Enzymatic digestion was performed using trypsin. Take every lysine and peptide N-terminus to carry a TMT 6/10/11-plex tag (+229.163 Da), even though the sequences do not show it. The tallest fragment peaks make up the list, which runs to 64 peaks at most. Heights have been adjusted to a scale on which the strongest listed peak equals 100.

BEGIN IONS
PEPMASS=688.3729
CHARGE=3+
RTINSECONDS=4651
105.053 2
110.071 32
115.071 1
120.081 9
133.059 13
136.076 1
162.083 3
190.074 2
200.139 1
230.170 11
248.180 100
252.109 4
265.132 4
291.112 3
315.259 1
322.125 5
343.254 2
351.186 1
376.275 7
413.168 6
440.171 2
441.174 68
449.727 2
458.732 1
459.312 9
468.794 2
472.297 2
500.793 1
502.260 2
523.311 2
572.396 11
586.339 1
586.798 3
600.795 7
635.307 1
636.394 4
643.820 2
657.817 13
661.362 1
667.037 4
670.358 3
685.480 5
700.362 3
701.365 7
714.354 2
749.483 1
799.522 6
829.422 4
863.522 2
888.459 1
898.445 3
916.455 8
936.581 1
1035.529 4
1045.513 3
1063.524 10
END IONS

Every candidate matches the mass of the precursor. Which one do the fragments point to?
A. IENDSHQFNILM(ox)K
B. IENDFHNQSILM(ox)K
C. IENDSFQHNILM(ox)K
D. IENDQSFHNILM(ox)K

D, namely IENDQSFHNILM(ox)K. Matched b and y ions: 12 for A, 10 for B, 14 for C and 16 for D.

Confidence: 99%
Labelled peaks: 110.071: H immonium | 657.817: b9++ | 572.396: y3-CH4SO | 230.170: whole tag | 1063.524: b7 | 459.312: y2-CH4SO | 120.081: F immonium | 916.455: b6 | 600.795: b8++ | 701.365: b4 | 376.275: y1 | 799.522: y5-CH4SO | 685.480: y4-CH4SO | 636.394: y3 | 1035.529: a7 | 667.037: precursor-CH4SO+++ | 829.422: b5 | 898.445: b6-H2O | 1045.513: b7-H2O | 714.354: b10++ | 343.254: b1 | 523.311: y2 | 468.794: y6-CH4SO++ | 863.522: y5 | 472.297: b2 | 936.581: y6-CH4SO | 315.259: a1 | 888.459: a6 | 586.339: b3 | 500.793: y6++ | 749.483: y4